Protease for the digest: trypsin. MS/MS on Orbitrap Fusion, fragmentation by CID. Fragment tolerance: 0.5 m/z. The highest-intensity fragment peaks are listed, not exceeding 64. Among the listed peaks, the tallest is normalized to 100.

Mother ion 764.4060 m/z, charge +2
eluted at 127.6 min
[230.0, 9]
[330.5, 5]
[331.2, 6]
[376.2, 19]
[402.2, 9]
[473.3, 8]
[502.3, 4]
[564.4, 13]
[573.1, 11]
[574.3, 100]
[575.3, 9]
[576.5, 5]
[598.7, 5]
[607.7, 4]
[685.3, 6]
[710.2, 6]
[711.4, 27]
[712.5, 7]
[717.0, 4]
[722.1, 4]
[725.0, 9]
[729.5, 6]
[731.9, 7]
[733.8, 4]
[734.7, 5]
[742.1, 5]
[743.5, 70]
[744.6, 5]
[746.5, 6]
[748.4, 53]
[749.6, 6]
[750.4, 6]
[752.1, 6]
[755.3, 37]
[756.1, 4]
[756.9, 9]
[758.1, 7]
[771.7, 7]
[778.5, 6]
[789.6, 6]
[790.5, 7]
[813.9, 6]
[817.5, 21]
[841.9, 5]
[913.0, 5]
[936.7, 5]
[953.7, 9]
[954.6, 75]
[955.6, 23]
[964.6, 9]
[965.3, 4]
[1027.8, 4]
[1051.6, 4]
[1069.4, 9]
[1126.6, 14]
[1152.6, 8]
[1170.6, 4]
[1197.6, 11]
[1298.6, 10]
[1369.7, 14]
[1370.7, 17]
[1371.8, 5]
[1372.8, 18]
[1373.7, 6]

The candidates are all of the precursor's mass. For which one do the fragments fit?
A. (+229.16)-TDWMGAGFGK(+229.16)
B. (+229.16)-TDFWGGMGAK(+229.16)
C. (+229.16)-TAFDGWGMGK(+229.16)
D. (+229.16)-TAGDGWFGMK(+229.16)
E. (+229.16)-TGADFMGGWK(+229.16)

(+229.16)-TAGDGWFGMK(+229.16), labeled D. Match counts for b and y ions: 4 for A, 5 for B, 8 for C, 13 for D and 7 for E.

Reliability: very strong, 99%
Fragment ions: 331.2 = b1; 376.2 = y1; 402.2 = b2; 564.4 = y3; 574.3 = b4; 575.3 = b4 isotope; 711.4 = y4; 712.5 = y4 isotope; 755.3 = precursor-H2O 2+; 817.5 = b6; 954.6 = y6; 955.6 = y6 isotope; 964.6 = b7; 1051.6 = y7-H2O; 1069.4 = y7; 1126.6 = y8; 1152.6 = b9; 1197.6 = y9